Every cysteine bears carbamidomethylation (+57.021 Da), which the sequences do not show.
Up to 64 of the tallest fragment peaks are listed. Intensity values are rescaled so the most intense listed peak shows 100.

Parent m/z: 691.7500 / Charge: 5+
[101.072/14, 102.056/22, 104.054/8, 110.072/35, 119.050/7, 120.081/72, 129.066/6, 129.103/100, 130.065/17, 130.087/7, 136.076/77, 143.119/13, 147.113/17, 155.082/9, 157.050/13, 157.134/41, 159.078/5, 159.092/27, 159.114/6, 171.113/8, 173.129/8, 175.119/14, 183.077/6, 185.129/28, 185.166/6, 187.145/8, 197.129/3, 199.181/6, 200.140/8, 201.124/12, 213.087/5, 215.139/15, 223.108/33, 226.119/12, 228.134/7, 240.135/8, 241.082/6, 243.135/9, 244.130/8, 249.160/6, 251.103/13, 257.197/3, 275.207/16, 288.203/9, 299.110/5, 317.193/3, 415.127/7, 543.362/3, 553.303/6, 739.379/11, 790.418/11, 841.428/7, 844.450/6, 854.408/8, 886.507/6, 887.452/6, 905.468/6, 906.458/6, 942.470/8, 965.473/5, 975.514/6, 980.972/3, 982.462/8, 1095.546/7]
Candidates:
1. LASYLDKVQALEEANNDLENKIQDWYDKK via the M+1 peak (0.85)
Mods: none
Theoretical neutral mass: 3452.7100 Da
Explained intensity: 46%
From protein: Keratin, type I cytoskeletal 9 (KRT9, P35527)
Location: 164-192
Precursor neutral mass: 3453.714 Da (M+1 peak)
Stretches of unproven order: L1-A2, S3-D17, L18-K21, Y26-D27
Labelled peaks: 101.072 = imm. Q, 102.056 = imm. E, 129.103 = y_1-H2O+, 130.087 = y_1-NH3+, 136.076 = imm. Y, 147.113 = y_1+, 157.134 = a_2+, 159.092 = imm. W, 185.129 = b_2+, 257.197 = y_2-H2O+, 275.207 = y_2+, 553.303 = y_4+, 739.379 = y_5+, 790.418 = y_12++, 854.408 = y_6+, 982.462 = y_7+, 1095.546 = y_8+

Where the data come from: Taxonomy: Homo sapiens. Sample details: material: peripheral blood mononuclear cells; treatment: inflammatory stimulation; extract: nuclear proteins; method: Q Exactive LC-MS/MS. The peptides result from digestion with trypsin. The method of fragmentation was HCD.